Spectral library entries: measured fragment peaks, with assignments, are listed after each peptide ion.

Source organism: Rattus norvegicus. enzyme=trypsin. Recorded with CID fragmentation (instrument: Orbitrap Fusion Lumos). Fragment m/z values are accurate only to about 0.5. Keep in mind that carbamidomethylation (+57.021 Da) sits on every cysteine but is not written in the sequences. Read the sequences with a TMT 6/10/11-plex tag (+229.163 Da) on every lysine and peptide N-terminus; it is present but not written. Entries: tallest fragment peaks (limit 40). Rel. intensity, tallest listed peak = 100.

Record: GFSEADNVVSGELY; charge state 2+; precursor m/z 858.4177
<peaks>
767.9 | 100
711.3 | 92
1148.6 | 89 (b9)
1049.5 | 40 (b8)
1421.7 | 30 (b12)
840.4 | 25
667.3 | 20 (y6)
574.8 | 18
1028.6 | 18
618.3 | 16
568.2 | 16 (y5)
1235.7 | 14 (b10)
387.3 | 13
849.5 | 12 (p-H2O++)
295.1 | 10 (y2)
759.3 | 9
637.8 | 9
486.2 | 8
702.2 | 8
836.4 | 8 (b6)
274.1 | 7
525.2 | 7
842.7 | 6
768.8 | 6
650.3 | 6 (b4)
950.5 | 6 (b7)
702.9 | 6
721.4 | 5 (b5)
822.7 | 5
846.2 | 5
835.4 | 5
814.4 | 4
750.5 | 4
808.6 | 4
826.5 | 4
373.2 | 4
1005.0 | 4
802.1 | 4
995.4 | 4 (y9)
816.7 | 4
</peaks>
Match confidence: 99%

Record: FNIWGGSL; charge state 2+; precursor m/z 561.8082
<peaks>
552.8 | 100 (p-H2O++)
496.3 | 64
505.3 | 57
790.4 | 26 (b4)
543.8 | 26
482.2 | 14
519.3 | 14 (y5)
604.3 | 14 (b3)
904.5 | 14 (b6)
547.8 | 14
376.3 | 10
847.5 | 10 (b5)
487.3 | 9
473.6 | 8
452.8 | 8
377.3 | 7 (b1)
315.2 | 7 (y4-H2O)
991.5 | 6 (b7)
654.4 | 6
333.2 | 6 (y4)
447.9 | 6
653.6 | 5
504.6 | 5
597.1 | 5
506.1 | 5
785.6 | 5
736.3 | 5
491.4 | 5 (b2)
533.4 | 4
482.8 | 4
490.4 | 4
524.1 | 4
219.1 | 4 (y2)
598.0 | 4
539.0 | 4
973.5 | 3 (b7-H2O)
1009.5 | 3
369.7 | 3
489.4 | 3
474.6 | 3
</peaks>
Match confidence: 99%

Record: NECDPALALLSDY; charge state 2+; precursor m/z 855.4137
<peaks>
663.8 | 100
607.3 | 66
550.8 | 42
1100.6 | 42 (b8)
1213.6 | 36 (b9)
707.3 | 27
1029.5 | 24 (b7)
610.3 | 16 (y5)
1326.8 | 14 (b10)
497.2 | 13 (y4)
681.3 | 11 (y6)
515.3 | 10
916.4 | 9 (b6)
756.1 | 9
846.4 | 9 (p-H2O++)
794.5 | 7 (y7)
748.3 | 7 (b4)
764.9 | 6
837.4 | 6
698.3 | 5
962.5 | 5 (y9)
384.1 | 4 (y3)
429.2 | 4
663.2 | 3
832.4 | 3
834.5 | 2
592.3 | 2 (y5-H2O)
500.2 | 2
608.3 | 2
479.2 | 2 (y4-H2O)
708.1 | 2
297.1 | 2 (y2)
1030.4 | 2 (b7 iso1)
1101.7 | 2 (b8 iso1)
316.2 | 2
643.3 | 2
633.3 | 2 (b3)
891.9 | 2
664.9 | 2
940.1 | 2
</peaks>
Match confidence: 99%